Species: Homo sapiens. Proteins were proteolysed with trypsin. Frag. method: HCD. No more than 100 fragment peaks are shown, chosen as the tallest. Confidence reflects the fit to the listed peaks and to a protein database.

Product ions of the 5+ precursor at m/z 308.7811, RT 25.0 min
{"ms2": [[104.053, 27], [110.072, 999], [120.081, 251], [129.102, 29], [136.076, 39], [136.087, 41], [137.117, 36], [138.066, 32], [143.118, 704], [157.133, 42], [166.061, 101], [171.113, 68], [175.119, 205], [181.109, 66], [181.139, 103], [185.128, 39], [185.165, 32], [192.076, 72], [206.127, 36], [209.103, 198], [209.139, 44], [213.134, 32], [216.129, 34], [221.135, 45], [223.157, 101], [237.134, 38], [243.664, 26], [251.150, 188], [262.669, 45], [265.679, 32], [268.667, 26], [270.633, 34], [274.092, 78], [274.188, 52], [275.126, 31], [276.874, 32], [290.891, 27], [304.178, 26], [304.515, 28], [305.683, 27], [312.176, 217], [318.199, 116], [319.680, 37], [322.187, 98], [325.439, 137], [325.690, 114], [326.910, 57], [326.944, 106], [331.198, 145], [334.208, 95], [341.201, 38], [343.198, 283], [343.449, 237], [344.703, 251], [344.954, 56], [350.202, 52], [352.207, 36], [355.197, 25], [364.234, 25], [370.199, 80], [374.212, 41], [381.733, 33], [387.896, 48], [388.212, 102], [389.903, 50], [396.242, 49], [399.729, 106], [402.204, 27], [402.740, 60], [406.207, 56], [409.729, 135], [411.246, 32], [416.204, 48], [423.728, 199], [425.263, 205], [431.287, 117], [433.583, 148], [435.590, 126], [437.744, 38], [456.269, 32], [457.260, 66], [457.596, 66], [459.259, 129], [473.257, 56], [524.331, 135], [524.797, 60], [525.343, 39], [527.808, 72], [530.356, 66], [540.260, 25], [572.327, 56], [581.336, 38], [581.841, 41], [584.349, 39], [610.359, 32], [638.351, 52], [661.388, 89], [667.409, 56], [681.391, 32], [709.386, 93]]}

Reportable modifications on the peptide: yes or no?
The answer is no.

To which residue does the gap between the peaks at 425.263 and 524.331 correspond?
Gap 99.068: valine (V), residue mass 99.068.

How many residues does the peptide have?
A total of 13 residues.

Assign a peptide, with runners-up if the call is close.
GLAHLHIHHVIHR (prob. 0.99)

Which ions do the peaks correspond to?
{"110.072": "imm(H)", "143.118": "a(2)", "312.176": "y(2)", "175.119": "y(1)", "425.263": "y(3)", "433.583": "y(10)+++", "331.198": "y(5)++", "524.331": "y(4)", "399.729": "y(6)++", "388.212": "int(HLH)", "322.187": "int(LAH)", "661.388": "y(5)", "171.113": "b(2)", "457.596": "y(11)+++ M+1", "457.260": "y(11)+++", "524.797": "y(8)++", "350.202": "y(8)+++", "387.896": "y(9)+++", "262.669": "y(4)++", "221.135": "y(5)+++", "581.841": "y(9)++ M+1", "581.336": "y(9)++", "213.134": "y(3)++", "456.269": "y(7)++", "304.515": "y(7)+++", "364.234": "int(LHI)"}

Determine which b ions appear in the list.
b2.